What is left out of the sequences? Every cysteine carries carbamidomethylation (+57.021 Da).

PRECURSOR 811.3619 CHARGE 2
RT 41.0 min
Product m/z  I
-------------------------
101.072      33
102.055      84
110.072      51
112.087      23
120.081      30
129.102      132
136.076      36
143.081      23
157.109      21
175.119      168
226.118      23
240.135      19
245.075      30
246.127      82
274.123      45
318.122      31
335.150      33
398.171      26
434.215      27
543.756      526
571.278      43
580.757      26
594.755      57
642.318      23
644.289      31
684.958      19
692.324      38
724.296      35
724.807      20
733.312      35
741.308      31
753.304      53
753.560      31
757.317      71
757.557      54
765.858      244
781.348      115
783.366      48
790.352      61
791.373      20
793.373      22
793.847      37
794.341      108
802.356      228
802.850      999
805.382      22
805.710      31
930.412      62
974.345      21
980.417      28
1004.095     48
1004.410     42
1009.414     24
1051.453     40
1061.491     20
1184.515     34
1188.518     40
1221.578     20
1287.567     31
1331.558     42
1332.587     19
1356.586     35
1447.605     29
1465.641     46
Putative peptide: CLFDRQCAHVCR
Estimated confidence: confident
Also possible: nothing close
Modifications: only the fixed ones
Chemical formula: C65H104N24O19S3
Bond coverage: 9 of 11
Observed mass: 1620.709 Da
Annotation:
imm. Q: 101.072
imm. H: 110.072
imm. R-NH3: 112.087
imm. F: 120.081
y(1)-H2O: 157.109
y(1): 175.119
a(2): 246.127
b(2): 274.123
y(2)-NH3: 318.122
y(2): 335.150
y(3): 434.215
y(8) 2+: 543.756
y(4): 571.278
b(9) 2+: 594.755
y(5): 642.318
b(10) 2+: 644.289
b(5): 692.324
b(11) 2+: 724.296
y(6): 802.356
prec-NH3 2+: 802.850
y(7): 930.412
b(7): 980.417
b(8): 1051.453
y(9)-NH3: 1184.515
b(9): 1188.518
b(10): 1287.567
y(10)-NH3: 1331.558
b(11): 1447.605

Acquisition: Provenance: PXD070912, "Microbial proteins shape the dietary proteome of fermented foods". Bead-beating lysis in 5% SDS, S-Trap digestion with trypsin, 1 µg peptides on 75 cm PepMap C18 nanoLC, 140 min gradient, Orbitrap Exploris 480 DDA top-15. Sample conditions: material: tempeh; extract: SDS lysate, S-Trap tryptic peptides. The peptides come from proteins digested with trypsin. The fragmentation method was HCD, and the measurements were made on Orbitrap Exploris 480.